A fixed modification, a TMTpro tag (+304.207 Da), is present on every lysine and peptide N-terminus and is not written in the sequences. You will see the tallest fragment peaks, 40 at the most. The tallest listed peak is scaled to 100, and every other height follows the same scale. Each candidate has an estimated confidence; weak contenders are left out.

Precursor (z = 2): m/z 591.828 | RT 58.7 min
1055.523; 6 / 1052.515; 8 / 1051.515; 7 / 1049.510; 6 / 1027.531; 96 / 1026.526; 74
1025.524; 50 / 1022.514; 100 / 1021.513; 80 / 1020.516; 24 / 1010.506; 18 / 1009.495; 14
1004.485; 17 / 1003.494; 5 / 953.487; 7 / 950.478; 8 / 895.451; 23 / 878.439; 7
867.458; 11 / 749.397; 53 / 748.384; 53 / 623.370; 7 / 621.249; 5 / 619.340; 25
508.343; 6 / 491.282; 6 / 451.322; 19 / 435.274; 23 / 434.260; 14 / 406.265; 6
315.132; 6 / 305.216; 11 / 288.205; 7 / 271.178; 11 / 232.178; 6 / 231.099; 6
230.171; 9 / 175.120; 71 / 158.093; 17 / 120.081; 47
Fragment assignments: {"imm F": 120.081, "y1-17": 158.093, "y1": 175.120, "y2-17": 271.178, "y2": 288.205, "tag ion": 305.216, "int(GQE)": 315.132, "a1": 406.265, "b1": 434.260, "y3": 435.274, "b2": 491.282, "b3": 619.340, "b4": 748.384, "y6": 749.397, "a5": 867.458, "b5": 895.451}
Sequence: EGQEFLR
Conf.: 0.99
Molecular formula: C46[13C]7H84N12[15N]2O16 | Intensity explained: 40% | Backbone bonds with an ion: 6 of 6 | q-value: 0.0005 | Protein match: Ubiquitin carboxyl-terminal hydrolase 34 (Usp34, Q6ZQ93) | Protein positions: 1846-1852

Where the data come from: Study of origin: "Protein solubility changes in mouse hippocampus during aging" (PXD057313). The sample derives from Mus musculus. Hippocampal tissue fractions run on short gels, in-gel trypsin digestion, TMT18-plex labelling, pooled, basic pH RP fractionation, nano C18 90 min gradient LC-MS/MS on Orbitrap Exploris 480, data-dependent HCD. Conditions of this sample: run type: fraction series; material: hippocampus; fraction: 27. Proteins were digested with trypsin. Instrument and fragmentation method: Orbitrap Exploris 480, HCD.